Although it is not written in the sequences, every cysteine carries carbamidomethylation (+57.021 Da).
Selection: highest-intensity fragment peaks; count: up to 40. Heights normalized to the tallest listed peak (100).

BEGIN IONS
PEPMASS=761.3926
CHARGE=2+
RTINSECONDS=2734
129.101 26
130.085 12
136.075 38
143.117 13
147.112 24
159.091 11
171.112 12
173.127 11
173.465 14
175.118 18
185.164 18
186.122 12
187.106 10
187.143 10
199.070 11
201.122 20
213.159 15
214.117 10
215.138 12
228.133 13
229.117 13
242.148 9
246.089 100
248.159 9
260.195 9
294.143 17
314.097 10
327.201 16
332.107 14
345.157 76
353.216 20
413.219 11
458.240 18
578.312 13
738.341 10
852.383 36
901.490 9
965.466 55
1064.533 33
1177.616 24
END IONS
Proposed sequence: MNVLVINCGSSSLK (confidence 99%)
Modifications: only the fixed ones
Molecular formula: C63H112N18O21S2
Monoisotopic mass: 1520.7691 Da
Mass error: +1.0 ppm
Explained intensity: 68%
Bonds covered: 9 of 13
Measured neutral mass: 1520.771 Da
Residues the ladder does not order: M1-N2, G9-S12
Peak identities:
129.101  y1-H2O+
130.085  y1-NH3+
147.112  y1+
173.127  SL-CO internal
185.164  VL-CO internal
186.122  NV-CO internal
201.122  SL internal
213.159  VL internal
214.117  NV internal
228.133  IN internal
246.089  b2+
260.195  y2+
327.201  NVL internal
345.157  b3+
458.240  b4+
578.312  y6+
738.341  y7+
852.383  y8+
965.466  y9+
1064.533  y10+
1177.616  y11+

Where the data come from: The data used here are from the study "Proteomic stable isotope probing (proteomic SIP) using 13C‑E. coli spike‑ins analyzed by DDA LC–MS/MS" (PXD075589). Conditions of this sample: organism: mouse gut microbiome with Escherichia coli spike-in; material: feces peptides spiked with E. coli peptides; treatment: 13C-labeled E. coli peptide spike-in; dose: 50 atom% 13C. The protein sample was treated with trypsin for digestion. MS instrument: Orbitrap Fusion | fragmentation: HCD.